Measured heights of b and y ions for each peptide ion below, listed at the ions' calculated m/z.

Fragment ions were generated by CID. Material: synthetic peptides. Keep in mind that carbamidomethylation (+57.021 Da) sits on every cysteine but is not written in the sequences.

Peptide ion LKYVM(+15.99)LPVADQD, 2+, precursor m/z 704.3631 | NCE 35
<pre>
242.1863 3 "b2"
262.1034 8 "y2"
377.1303 11 "y3"
405.2496 3 "b3"
431.2488 4 "b7++"
448.1674 14 "y4"
480.7830 1 "b8++"
504.3181 11 "b4"
516.3015 4 "b9++"
547.2358 7 "y5"
573.8150 34 "b10++"
637.8443 100 "b11++"
644.2886 85 "y6"
647.8210 15 "y11++"
651.3535 38 "b5"
757.3727 28 "y7"
764.4375 94 "b6"
861.4903 6 "b7"
904.4081 15 "y8"
960.5587 61 "b8"
1003.4765 3 "y9"
1031.5958 39 "b9"
1146.6228 24 "b10"
1166.5398 11 "y10"
</pre>

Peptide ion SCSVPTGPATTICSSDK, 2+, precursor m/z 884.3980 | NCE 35
<pre>
335.1020 2 "b3"
434.1704 4 "b4"
596.2344 6 "y5"
619.2901 1 "y12++"
667.8165 30 "y13++"
689.2923 2 "b7"
709.3185 1 "y6"
717.3506 3 "y14++"
760.8667 2 "y15++"
810.3662 4 "y7"
857.3822 1 "b9"
911.4139 3 "y8"
958.4299 1 "b10"
1079.5038 7 "y10"
1136.5253 8 "y11"
1172.5616 2 "b12"
1237.5729 2 "y12"
1334.6256 100 "y13"
1433.6941 1 "y14"
1520.7261 2 "y15"
</pre>

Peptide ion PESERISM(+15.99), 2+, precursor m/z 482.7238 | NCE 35
<pre>
166.0532 8 "y1"
227.1026 31 "b2"
253.0853 10 "y2"
300.1428 1 "b5++"
314.1347 4 "b3"
356.6848 2 "b6++"
366.1693 2 "y3"
400.2009 7 "b7++"
443.1772 4 "b4"
522.2704 8 "y4"
599.2784 6 "b5"
651.3130 7 "y5"
712.3624 13 "b6"
738.3451 100 "y6"
799.3945 11 "b7"
867.3876 20 "y7"
</pre>

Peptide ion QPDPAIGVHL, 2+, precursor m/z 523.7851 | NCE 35
<pre>
226.1186 2 "b2"
269.1608 13 "y2"
269.6710 2 "y5++"
353.7159 8 "y7++"
368.2292 4 "y3"
411.2294 11 "y8++"
425.2507 100 "y4"
438.1983 2 "b4"
458.2378 84 "b9++"
459.7558 2 "y9++"
509.2354 2 "b5"
538.3348 14 "y5"
609.3719 1 "y6"
706.4246 6 "y7"
821.4516 3 "y8"
915.4683 3 "b9"
918.5043 2 "y9"
</pre>

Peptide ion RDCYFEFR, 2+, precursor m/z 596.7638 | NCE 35
<pre>
175.1190 4 "y1"
272.1353 6 "b2"
322.1874 83 "y2"
432.1660 2 "b3"
451.2299 1 "y3"
742.2977 13 "b5"
761.3617 4 "y5"
871.3403 100 "b6"
921.3923 14 "y6"
1018.4088 12 "b7"
1036.4193 8 "y7"
</pre>

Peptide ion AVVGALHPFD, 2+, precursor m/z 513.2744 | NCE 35
<pre>
171.1128 15 "b2"
270.1812 12 "b3"
327.2027 4 "b4"
378.1660 19 "y3"
398.2398 13 "b5"
428.2216 100 "y8++"
446.7556 8 "b9++"
477.7558 2 "y9++"
628.3090 20 "y5"
648.3828 21 "b7"
699.3461 10 "y6"
756.3675 57 "y7"
855.4359 72 "y8"
892.5040 4 "b9"
</pre>

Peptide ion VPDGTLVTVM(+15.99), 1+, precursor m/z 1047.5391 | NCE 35
<pre>
366.1693 2 "y3"
369.1768 3 "b4"
465.2378 5 "y4"
470.2245 7 "b5"
578.3218 3 "y5"
583.3086 75 "b6"
682.3770 79 "b7"
736.3909 4 "y7"
783.4247 51 "b8"
851.4179 2 "y8"
882.4931 100 "b9"
948.4706 12 "y9"
</pre>

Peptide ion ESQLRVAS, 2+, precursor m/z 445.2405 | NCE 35
<pre>
177.0870 15 "y2"
217.0819 4 "b2"
276.1554 9 "y3"
337.2032 6 "y6++"
345.1405 6 "b3"
357.2007 4 "b6++"
380.7192 3 "y7++"
392.7192 100 "b7++"
432.2565 52 "y4"
458.2245 3 "b4"
545.3406 15 "y5"
614.3256 9 "b5"
673.3992 10 "y6"
713.3940 10 "b6"
784.4312 12 "b7"
</pre>